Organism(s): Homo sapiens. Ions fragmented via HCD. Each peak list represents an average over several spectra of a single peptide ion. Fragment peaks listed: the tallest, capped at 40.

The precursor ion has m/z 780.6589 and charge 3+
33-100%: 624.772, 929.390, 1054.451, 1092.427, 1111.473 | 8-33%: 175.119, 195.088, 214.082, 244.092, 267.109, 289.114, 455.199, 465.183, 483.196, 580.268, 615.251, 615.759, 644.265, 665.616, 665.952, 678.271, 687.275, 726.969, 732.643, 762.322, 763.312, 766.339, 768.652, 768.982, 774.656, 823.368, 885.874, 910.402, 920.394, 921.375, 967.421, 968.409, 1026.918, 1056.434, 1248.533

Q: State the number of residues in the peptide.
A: Peptide length = 25 residues.

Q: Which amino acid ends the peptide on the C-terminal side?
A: That is arginine (R).

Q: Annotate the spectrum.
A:
175.12 → y1
580.27 → y6
766.34 → y7
823.37 → y8
910.40 → y9
967.42 → y10
1054.45 → y11
1111.47 → y12
1248.53 → y13
624.77 → y13^2
885.87 → y18^2
929.39 → y19^2
732.64 → y23^3
289.11 → b4
483.20 → b6
1092.43 → b12
615.25 → b13^2
687.28 → b15^2
615.76 → y13-H2O^2
920.39 → y19-H2O^2
465.18 → b6-H2O
678.27 → b15-H2O^2
455.20 → a6
774.66 → precursor-H2O^3
195.09 → GH internal
968.41 → y10+i

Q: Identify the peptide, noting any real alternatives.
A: GSGSGHSSSYGQHGSGSGWSSSSGR (confident)